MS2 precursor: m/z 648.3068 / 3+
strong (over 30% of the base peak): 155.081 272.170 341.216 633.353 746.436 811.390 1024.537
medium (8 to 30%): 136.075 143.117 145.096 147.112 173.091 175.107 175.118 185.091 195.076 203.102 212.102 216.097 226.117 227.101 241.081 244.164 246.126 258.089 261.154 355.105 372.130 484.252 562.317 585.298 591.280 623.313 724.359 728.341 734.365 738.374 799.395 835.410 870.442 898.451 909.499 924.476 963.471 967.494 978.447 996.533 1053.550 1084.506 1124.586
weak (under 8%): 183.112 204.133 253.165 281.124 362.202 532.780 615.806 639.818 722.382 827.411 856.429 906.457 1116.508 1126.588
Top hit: KEAVTEEEEAVEEEPPK, 90%
Matched intensity: 11% | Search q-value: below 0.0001 | Species: Sparus aurata | Precursor neutral mass: 1941.899 Da
Peak identities: {"147.112": "y1", "244.164": "y2", "341.216": "y3", "728.341": "y6", "827.411": "y7", "898.451": "y8", "1116.508": "b10"}
Probable co-eluting peptide: ATAGSYIASQTVK, 2+, precursor 648.84. Ions: b2 173.091, y5 562.317, y6 633.353, y7 746.436, y8 909.499, y9 996.533, y10 1053.550, y11 1124.586

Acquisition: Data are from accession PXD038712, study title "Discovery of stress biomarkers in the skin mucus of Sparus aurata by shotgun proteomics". The material is from Sparus aurata. Sample conditions: material: skin mucus; treatment: hypoxia. Proteins were proteolysed with trypsin. The data come from Q Exactive.